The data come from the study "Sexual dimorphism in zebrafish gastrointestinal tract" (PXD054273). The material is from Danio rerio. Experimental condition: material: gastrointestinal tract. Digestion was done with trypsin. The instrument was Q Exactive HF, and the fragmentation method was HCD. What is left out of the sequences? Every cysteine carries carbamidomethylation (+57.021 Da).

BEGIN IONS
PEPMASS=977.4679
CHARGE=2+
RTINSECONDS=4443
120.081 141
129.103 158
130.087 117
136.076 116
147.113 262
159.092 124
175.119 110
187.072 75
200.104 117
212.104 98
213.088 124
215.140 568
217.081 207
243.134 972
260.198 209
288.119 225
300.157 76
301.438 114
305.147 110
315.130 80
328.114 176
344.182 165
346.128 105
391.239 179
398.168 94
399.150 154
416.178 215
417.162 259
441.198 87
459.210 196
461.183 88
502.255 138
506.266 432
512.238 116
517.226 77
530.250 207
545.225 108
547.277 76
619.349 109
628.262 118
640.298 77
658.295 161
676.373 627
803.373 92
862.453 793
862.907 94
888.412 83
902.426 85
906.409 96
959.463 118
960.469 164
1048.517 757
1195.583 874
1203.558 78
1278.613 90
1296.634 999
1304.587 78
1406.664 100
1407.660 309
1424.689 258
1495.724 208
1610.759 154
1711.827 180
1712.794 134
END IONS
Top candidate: IETDAQTFADWGIDMLK
Confidence: 99%
Alternative assignments: -
Modifications: none; Calculated monoisotopic mass: 1952.9190 Da; Cleavages seen: 14 of 16; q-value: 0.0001; From protein: Alpha-galactosidase (naga, A0A0R4IJL2); Species: Danio rerio; Observed mass: 1952.921 Da
Fragment annotation: 120.08: F immonium, 129.10: y1-H2O, 130.09: y1-NH3, 147.11: y1, 159.09: W immonium, 187.07: internal-DA, 200.10: internal-AQ, 215.14: a2, 217.08: internal-TD, 243.13: b2, 260.20: y2, 288.12: internal-TDA, 315.13: internal-DAQ, 328.11: internal-ETD-H2O, 344.18: b3, 346.13: internal-ETD, 391.24: y3, 416.18: internal-TDAQ, 417.16: internal-ETDA, 441.20: b4-H2O, 459.21: b4, 502.26: a5, 506.27: y4, 512.24: b5-H2O, 530.25: b5, 619.35: y5, 640.30: b6-H2O, 676.37: y6, 862.45: y7, 888.41: b8-H2O, 1048.52: y9, 1195.58: y10, 1278.61: y11-H2O, 1296.63: y11, 1407.66: y12-NH3, 1424.69: y12, 1495.72: y13, 1610.76: y14